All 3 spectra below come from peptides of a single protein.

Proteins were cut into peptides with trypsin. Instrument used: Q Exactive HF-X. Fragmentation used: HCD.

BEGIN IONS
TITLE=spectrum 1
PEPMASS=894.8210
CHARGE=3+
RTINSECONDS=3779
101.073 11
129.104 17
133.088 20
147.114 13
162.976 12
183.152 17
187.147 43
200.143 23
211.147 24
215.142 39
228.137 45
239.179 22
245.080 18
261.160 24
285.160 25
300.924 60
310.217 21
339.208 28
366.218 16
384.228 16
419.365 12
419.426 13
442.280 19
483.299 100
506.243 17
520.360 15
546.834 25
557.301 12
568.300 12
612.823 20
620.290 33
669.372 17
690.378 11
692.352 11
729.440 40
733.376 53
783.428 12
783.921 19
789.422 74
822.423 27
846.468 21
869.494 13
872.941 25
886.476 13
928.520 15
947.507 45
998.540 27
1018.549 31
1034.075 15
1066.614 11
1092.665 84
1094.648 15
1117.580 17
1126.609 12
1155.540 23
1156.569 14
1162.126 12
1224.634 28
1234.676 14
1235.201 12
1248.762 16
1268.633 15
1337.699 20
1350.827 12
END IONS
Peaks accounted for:
y(1) +K	147.114
y(3) +GG	261.160
y(5) +NM	506.243
y(6) +N	620.290
y(7) +L	733.376
y(8) +L	846.468
y(9) +T	947.507
y(10) +A	1018.549
b(2) +TI	215.142
b(8)	869.494
b(9) +E	998.540
b(11) +PE	1224.634
b(11)^2	612.823
b(12)^2 +I	669.372
b(14)^2 +ID	783.428
y(1)-H2O	129.104
b(3)-H2O	310.217
a(2)	187.147
internal PEIID	568.300
Top hit: TIIENAAREPEIIDVATLLNNMGGK (very high)

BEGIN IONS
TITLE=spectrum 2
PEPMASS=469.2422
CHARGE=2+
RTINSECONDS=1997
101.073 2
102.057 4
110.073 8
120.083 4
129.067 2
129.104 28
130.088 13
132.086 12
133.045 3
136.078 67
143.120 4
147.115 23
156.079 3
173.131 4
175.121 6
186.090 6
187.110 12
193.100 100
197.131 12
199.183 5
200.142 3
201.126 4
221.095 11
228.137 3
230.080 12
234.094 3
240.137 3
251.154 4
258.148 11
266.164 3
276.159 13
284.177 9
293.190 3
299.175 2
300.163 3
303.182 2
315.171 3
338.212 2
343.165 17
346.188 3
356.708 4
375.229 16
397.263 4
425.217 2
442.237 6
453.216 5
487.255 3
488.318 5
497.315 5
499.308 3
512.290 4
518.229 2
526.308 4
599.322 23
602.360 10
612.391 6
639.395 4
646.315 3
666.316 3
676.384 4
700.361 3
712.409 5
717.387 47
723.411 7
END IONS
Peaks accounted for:
y(1) +K	147.115
y(2) +E	276.159
y(3) +V	375.229
y(4) +I	488.318
y(5) +N	602.360
y(6) +D	717.387
b(2) +GY	221.095
y(1)-H2O	129.104
y(1)-NH3	130.088
y(2)-H2O	258.148
y(6)-NH3	700.361
a(2)	193.100
internal NI-CO	200.142
internal NI	228.137
internal DN	230.080
internal DNI	343.165
internal DNIV	442.237
imm E	102.057
imm Y	136.078
Top hit: GYDNIVEK (very high)

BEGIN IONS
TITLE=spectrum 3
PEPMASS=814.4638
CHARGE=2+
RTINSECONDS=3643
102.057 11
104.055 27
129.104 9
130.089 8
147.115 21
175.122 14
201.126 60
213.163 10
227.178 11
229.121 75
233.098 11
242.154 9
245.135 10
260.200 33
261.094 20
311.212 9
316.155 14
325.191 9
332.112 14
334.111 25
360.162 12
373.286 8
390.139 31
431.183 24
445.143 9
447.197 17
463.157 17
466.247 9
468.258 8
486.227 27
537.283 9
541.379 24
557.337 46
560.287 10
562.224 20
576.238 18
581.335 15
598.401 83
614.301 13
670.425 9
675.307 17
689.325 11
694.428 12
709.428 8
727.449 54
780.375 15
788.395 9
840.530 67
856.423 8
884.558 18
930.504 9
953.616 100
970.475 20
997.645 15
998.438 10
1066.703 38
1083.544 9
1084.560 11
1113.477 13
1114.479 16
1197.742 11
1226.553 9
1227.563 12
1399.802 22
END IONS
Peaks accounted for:
y(1) +K	147.115
y(2) +L	260.200
y(3) +I	373.286
y(5) +PA	541.379
y(6) +G	598.401
y(7) +E	727.449
y(8) +L	840.530
y(9) +L	953.616
y(10) +I	1066.703
y(11) +M	1197.742
y(13) +SD	1399.802
b(2) +VE	229.121
b(3) +S	316.155
b(4) +D	431.183
b(5) +M	562.224
b(6) +I	675.307
b(7) +L	788.395
y(1)-H2O	129.104
y(1)-NH3	130.089
y(7)-H2O	709.428
a(2)	201.126
internal IL	227.178
internal MI	245.135
internal ESD	332.112
internal SDM	334.111
internal DMI	360.162
internal SDMI	447.197
internal ESDM	463.157
imm E	102.057
imm M	104.055
Top hit: VESDMILLEGPAILK (very high)

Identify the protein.
UDP-N-acetylglucosamine 1-carboxyvinyltransferase (murA, A0AAW8RAK4, Carnobacterium divergens).

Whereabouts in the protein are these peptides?
TIIENAAREPEIIDVATLLNNMGGK (182-206), VESDMILLEGPAILK (348-362), GYDNIVEK (399-406).

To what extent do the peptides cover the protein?
A total of 48 of 421 residues (11%).